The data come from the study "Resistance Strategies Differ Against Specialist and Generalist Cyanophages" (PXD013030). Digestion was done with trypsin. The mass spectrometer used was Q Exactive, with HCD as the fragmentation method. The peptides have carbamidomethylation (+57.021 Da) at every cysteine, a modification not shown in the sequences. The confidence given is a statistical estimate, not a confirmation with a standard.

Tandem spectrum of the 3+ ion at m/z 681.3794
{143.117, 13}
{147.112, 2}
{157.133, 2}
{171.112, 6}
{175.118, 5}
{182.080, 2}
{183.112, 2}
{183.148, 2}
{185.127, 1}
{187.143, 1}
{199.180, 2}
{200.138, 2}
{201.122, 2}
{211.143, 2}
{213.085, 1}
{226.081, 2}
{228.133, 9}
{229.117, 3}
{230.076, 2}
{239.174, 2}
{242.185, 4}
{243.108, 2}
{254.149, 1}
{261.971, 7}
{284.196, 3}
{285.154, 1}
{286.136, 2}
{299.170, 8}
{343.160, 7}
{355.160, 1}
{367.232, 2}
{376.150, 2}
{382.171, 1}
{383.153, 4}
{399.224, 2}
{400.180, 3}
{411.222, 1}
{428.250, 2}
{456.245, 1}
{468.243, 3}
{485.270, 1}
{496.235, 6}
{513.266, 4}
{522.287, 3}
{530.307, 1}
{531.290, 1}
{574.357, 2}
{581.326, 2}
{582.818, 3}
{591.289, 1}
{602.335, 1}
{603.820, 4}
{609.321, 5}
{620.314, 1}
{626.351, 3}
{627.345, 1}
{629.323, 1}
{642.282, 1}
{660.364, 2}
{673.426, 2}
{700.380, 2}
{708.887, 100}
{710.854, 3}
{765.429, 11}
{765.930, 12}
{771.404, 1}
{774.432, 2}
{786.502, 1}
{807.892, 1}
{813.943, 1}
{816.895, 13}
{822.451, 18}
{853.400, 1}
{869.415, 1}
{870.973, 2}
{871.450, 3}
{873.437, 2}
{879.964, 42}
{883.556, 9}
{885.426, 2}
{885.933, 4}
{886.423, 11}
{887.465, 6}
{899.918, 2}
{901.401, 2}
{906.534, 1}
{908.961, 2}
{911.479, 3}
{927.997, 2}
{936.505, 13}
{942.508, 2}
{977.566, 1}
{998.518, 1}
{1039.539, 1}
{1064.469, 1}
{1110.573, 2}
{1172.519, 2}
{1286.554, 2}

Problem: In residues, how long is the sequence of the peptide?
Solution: 18 amino acid residues.

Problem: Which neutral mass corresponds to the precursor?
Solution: Evaluating 3 × (m/z − 1.00728) gives 2041.116 Da.

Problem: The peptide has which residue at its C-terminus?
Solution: Arginine (R).

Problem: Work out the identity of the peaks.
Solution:
  175.118 y1 +R
  620.314 y5
  887.465 y8 +PGI
  522.287 y9²⁺ +R
  603.820 y10²⁺ +Y
  660.364 y11²⁺ +L
  708.887 y12²⁺ +P
  765.429 y13²⁺ +L
  822.451 y14²⁺ +N
  879.964 y15²⁺ +N[Deamidated]
  936.505 y16²⁺ +I
  171.112 b2 +GL
  284.196 b3 +I
  399.224 b4 +N[Deamidated]
  513.266 b5 +N
  626.351 b6 +L
  700.380 y12-NH3²⁺
  813.943 y14-NH3²⁺
  871.450 y15-NH3²⁺
  927.997 y16-NH3²⁺
  496.235 b5-NH3
  609.321 b6-NH3
  143.117 a2
  485.270 a5
  183.112 IS-H2O internal
  183.148 LP-CO internal
  200.138 NL-CO internal
  201.122 IS internal
  211.143 LP internal
  228.133 NL internal
  229.117 IN[Deamidated] internal
  230.076 N[Deamidated]N internal
  343.160 IN[Deamidated]N internal
  456.245 LIN[Deamidated]N internal
  530.307 PLYR internal
  765.930 y13²⁺+i

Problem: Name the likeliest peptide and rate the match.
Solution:
#1 GLIN[Deamidated]NLPLYRPGISPNFR, probability 99%

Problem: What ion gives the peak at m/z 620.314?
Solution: m/z 620.314 is assigned as y5, that is, the last 5 residues (SPNFR), charge 1+.

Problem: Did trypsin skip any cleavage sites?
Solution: The peptide contains none.

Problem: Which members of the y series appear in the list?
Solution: y1, y5, y8, y9, y10, y11, y12, y13, y14, y15 and y16.

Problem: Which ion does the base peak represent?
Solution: Assignment for m/z 708.887: y12²⁺, i.e. the last 12 residues (PLYRPGISPNFR), charge 2+.